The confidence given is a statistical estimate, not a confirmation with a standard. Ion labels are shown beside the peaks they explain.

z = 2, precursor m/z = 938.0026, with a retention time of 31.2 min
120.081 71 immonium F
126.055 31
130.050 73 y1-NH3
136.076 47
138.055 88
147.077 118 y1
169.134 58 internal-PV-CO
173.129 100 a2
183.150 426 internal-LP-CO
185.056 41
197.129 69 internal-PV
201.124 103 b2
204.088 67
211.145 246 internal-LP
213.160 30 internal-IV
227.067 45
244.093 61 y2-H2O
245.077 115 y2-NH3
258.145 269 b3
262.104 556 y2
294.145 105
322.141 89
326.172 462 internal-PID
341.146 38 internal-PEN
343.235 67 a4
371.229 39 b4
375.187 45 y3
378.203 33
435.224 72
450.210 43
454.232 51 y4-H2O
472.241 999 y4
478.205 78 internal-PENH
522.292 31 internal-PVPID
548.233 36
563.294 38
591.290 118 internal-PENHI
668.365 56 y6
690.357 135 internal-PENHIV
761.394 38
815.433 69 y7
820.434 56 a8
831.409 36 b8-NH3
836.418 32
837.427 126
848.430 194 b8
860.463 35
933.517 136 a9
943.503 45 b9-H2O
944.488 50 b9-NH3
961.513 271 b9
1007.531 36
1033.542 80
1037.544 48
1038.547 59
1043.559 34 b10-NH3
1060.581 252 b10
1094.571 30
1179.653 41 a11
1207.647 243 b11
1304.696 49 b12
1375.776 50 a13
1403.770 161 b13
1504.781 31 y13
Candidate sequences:
1. SLGLPENHIVFPVPIDQ - confident, 99%
Modified residues: none
Theoretical neutral mass: 1873.9938 Da
Explained intensity: 83%
Backbone bonds with an ion: 12 of 16
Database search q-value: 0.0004
Protein match: Neutrophil gelatinase-associated lipocalin (LCN2, P80188)
Location: 178-194
Observed mass: 1873.991 Da
Residues whose order the peaks leave open: S1-L2, P5-H8

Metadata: The material is from Homo sapiens. Recorded for this sample: material: sputum. The digest was prepared with trypsin. Spectra from Q Exactive HF.